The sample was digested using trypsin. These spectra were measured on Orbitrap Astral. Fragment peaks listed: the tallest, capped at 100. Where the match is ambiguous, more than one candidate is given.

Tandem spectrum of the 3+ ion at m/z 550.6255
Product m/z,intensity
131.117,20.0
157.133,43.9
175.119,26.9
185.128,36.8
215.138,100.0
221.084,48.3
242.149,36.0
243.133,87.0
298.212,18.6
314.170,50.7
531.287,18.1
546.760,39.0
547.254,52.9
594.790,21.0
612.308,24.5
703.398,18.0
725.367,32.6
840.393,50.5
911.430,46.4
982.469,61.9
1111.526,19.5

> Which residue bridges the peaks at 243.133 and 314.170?
A gap of 71.037 fits alanine (A), residue mass 71.037.

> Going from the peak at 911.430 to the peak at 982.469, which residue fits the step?
The interval measures 71.039 and matches alanine (A), residue mass 71.037.

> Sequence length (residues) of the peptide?
A total of 15 residues.

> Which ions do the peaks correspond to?
175.119 y1; 531.287 y4; 725.367 y6; 840.393 y7; 911.430 y8; 982.469 y9; 612.308 y11^2+; 243.133 b2; 314.170 b3; 546.760 y10-H2O^2+; 547.254 y10-NH3^2+; 215.138 a2; 157.133 int(AI-CO); 185.128 int(AI); 242.149 int(LQ); 298.212 int(AIL)

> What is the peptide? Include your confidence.
LEAILQAADGHNLER
Probability correct: 0.99

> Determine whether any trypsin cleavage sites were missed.
No, none.